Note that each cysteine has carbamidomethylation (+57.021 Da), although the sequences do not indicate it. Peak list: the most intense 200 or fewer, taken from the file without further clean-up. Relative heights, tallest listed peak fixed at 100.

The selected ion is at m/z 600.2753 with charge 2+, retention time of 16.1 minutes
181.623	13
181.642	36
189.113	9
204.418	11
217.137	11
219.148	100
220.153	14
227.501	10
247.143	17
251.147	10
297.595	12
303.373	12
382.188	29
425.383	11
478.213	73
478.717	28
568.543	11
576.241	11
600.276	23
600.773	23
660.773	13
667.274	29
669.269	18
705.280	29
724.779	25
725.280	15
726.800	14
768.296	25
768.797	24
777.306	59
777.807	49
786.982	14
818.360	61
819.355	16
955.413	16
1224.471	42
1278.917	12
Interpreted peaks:
* 576.241 = y5
* 705.280 = y6
* 818.360 = y7
* 955.413 = y8
* 478.213 = y8^2
* 382.188 = b3
* 217.137 = a2
* 600.276 = prec^2
* 478.717 = y8^2 iso1
* 600.773 = prec^2 iso1
Matches:
- MLHLEDDNGR (high, 90%)
Monoisotopic mass: 1198.5401 Da | Mass error: -3.4 ppm | Bonds covered: 4 of 9 | Source protein: Vacuole localized DSC protein 1 (VLD1, P40570) | Taxon: Saccharomyces cerevisiae | Order taken from the database: M1-L2, D6-R10

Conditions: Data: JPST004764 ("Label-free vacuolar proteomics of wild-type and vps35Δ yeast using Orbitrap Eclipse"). The biological source of the sample is Saccharomyces cerevisiae. Conditions of this sample: strain: BY4741; material: isolated vacuoles; genotype: vps35 deletion; time: stationary phase. The proteins had been digested by trypsin. Note that the data were acquired on Orbitrap Eclipse with HCD fragmentation.